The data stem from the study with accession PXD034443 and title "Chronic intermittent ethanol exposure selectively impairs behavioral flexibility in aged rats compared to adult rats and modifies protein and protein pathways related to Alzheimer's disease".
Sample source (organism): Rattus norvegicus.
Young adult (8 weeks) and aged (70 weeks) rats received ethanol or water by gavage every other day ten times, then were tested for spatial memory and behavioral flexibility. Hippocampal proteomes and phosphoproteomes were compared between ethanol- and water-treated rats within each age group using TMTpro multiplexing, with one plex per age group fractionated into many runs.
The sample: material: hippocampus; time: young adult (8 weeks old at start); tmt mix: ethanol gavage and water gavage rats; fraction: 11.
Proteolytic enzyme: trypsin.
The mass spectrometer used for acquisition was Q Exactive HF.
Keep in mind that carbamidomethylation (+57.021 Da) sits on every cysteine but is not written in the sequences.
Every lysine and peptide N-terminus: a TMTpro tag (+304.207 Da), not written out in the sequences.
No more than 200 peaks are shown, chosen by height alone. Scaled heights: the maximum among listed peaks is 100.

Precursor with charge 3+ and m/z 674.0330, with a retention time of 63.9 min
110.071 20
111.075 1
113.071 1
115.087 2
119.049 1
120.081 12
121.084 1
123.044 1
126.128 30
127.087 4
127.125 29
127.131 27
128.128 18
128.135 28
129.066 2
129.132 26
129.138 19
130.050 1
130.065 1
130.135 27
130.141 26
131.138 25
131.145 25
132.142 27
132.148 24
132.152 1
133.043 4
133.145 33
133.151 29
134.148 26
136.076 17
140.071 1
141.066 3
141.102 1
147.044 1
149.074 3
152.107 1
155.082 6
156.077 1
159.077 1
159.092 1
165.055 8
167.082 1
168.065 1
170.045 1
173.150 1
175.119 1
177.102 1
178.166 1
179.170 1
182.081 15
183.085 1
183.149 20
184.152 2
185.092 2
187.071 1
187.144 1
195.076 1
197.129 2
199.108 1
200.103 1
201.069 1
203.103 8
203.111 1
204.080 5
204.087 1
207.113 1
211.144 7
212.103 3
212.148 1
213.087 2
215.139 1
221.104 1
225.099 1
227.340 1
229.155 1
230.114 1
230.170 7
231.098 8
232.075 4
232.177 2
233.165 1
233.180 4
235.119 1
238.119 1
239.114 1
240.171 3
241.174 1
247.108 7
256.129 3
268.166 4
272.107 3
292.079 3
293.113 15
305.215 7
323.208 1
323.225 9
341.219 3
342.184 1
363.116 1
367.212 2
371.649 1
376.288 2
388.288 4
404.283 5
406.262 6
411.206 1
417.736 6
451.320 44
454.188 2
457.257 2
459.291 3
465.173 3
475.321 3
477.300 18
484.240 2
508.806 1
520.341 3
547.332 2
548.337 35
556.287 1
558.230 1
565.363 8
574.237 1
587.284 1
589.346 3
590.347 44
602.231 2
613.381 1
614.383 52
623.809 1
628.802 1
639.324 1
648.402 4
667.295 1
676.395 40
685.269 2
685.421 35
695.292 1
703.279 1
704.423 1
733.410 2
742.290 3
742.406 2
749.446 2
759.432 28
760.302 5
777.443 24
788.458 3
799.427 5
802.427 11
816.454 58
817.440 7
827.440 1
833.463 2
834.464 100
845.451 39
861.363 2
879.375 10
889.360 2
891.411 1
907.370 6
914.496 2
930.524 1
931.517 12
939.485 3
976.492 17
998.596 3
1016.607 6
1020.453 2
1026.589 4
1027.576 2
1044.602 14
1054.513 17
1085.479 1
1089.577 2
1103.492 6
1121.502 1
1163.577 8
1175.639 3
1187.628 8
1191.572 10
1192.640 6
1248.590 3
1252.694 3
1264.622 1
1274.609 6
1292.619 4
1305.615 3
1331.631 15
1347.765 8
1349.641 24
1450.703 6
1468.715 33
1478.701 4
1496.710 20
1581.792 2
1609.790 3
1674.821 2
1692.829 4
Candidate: TAAQTGPLMCAYK
Chance of being right: 0.99
Chemical formula: C76[13C]14H148N18[15N]4O25S2
Calculated monoisotopic mass: 2019.0778 Da
Mass error: -0.3 ppm
Intensity explained: 67%
Bond coverage: 12 of 12
Species: Rattus norvegicus
Peak annotations:
ion	m/z
reporter ion	126.128
internal GP-CO	127.087
reporter ion	127.125
reporter ion	127.131
reporter ion	128.128
reporter ion	128.135
reporter ion	129.132
reporter ion	129.138
reporter ion	130.135
reporter ion	130.141
reporter ion	131.138
reporter ion	131.145
reporter ion	132.142
reporter ion	132.148
reporter ion	132.152
imm. C(cam)	133.043
reporter ion	133.145
reporter ion	133.151
reporter ion	134.148
imm. Y	136.076
internal TG-H2O	141.066
internal GP	155.082
internal TG	159.077
internal PL-CO	183.149
internal PL-CO isotope	184.152
internal AQ	200.103
internal CA-CO	204.080
internal PL	211.144
internal QT-H2O	212.103
internal PL isotope	212.148
internal QT	230.114
internal CA	232.075
internal TGP-H2O	238.119
internal TGP	256.129
internal GPL	268.166
internal MC	292.079
tag ion	305.215
internal PLM	342.184
internal MCA	363.116
b1	406.262
y1	451.320
b2-H2O	459.291
b2	477.300
a3	520.341
b3	548.337
y2	614.383
a4	648.402
b4	676.395
y3	685.421
a5	749.446
b5-H2O	759.432
b5	777.443
b6-H2O	816.454
b6-NH3	817.440
y4-H2O	827.440
b6	834.464
y4	845.451
b7-NH3	914.496
b7	931.517
y5	976.492
a8	1016.607
b8-H2O	1026.589
b8-NH3	1027.576
b8	1044.602
y6	1089.577
b9	1175.639